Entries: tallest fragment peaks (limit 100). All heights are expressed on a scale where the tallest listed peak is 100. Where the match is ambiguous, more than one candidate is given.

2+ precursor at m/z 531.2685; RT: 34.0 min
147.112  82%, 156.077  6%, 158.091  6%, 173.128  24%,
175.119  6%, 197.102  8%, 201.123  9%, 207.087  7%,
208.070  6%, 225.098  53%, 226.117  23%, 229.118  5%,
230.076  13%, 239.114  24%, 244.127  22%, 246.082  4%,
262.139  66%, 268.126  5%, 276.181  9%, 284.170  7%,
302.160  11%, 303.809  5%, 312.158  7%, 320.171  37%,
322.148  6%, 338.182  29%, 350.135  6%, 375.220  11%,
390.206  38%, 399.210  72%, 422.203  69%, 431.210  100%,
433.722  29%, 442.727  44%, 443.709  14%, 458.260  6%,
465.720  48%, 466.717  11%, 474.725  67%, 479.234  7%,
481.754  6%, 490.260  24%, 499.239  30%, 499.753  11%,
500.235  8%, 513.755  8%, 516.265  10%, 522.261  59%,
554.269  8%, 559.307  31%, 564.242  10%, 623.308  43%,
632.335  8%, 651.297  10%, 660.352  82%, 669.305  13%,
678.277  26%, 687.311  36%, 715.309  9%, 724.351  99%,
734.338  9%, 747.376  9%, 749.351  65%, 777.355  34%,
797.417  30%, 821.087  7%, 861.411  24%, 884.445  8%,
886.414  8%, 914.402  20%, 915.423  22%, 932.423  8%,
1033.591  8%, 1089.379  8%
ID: LSHTTM[Oxidation]IDK [firm, 99%]
Modified residues: oxidation on M6
Precursor error: +0.1 ppm
Matched intensity: 69%
Bonds covered: 8 of 8
Fragment annotation: 147.112 y1, 173.128 a2, 197.102 internal SH-CO, 201.123 b2, 207.087 internal SH-H2O, 225.098 internal SH, 229.118 internal ID, 239.114 internal HT, 244.127 y2-H2O, 262.139 y2, 312.158 y5^2+, 320.171 b3-H2O, 338.182 b3, 350.135 internal TTM[Oxidation], 375.220 y3, 399.210 y7-CH4SO^2+, 422.203 y7-H2O^2+, 431.210 y7^2+, 442.727 y8-CH4SO^2+, 458.260 y4-CH4SO, 465.720 y8-H2O^2+, 474.725 y8^2+, 522.261 y4, 559.307 y5-CH4SO, 623.308 y5, 660.352 y6-CH4SO, 669.305 b6-H2O, 687.311 b6, 724.351 y6, 797.417 y7-CH4SO, 861.411 y7, 884.445 y8-CH4SO, 915.423 b8

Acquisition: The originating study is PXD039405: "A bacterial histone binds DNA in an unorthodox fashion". Sample details: organism: Bdellovibrio bacteriovorus; material: cells; extract: whole cell extract; method: Q Exactive, HCD, 120 min gradient. Proteins were subjected to digestion with trypsin. Fragmentation was done with HCD.